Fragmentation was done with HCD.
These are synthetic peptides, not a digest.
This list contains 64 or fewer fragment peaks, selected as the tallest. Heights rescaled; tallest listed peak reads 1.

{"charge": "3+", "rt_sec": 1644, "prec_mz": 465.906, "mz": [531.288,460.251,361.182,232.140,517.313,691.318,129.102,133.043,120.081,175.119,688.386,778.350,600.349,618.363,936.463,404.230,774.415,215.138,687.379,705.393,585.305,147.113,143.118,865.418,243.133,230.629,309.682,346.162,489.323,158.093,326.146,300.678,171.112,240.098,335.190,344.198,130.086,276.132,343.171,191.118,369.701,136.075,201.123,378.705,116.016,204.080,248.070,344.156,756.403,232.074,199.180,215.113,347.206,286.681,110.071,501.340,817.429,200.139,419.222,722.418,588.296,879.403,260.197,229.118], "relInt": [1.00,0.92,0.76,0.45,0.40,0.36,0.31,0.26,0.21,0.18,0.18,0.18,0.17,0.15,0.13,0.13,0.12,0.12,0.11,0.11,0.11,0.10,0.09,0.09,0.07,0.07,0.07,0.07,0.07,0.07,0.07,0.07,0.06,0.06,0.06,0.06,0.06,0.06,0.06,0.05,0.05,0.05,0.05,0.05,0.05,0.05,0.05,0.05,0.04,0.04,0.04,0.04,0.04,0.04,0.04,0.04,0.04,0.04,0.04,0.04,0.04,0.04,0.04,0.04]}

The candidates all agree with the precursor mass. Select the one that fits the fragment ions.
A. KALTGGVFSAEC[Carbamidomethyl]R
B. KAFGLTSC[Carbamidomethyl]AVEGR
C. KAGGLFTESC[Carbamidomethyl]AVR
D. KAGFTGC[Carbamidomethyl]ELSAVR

Chosen: B (KAFGLTSC[Carbamidomethyl]AVEGR). Count of matched b and y ions: 3 for A, 19 for B, 2 for C and 3 for D.

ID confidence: 0.99
Assigned peaks: 120.08 is imm F, 133.04 is imm C(cam), 143.12 is int. GL-CO, 158.09 is y(1)-NH3, 171.11 is int. GL, 175.12 is y(1), 200.14 is b(2), 201.12 is int. VE-CO, 204.08 is int. C[Carbamidomethyl]A-CO, 215.11 is y(2)-NH3, 215.14 is int. LT, 229.12 is int. VE, 230.63 is y(4)²⁺, 232.07 is int. C[Carbamidomethyl]A, 232.14 is y(2), 248.07 is int. SC[Carbamidomethyl], 276.13 is int. AFG, 300.68 is b(6)-H2O²⁺, 309.68 is b(6)²⁺, 343.17 is y(3)-H2O, 344.16 is y(3)-NH3, 344.20 is b(7)-H2O²⁺, 346.16 is y(6)²⁺, 347.21 is b(3), 361.18 is y(3), 404.23 is b(4), 460.25 is y(4), 517.31 is b(5), 531.29 is y(5), 600.35 is b(6)-H2O, 618.36 is b(6), 687.38 is b(7)-H2O, 691.32 is y(6), 705.39 is b(7), 778.35 is y(7), 865.42 is b(8), 879.40 is y(8), 936.46 is b(9)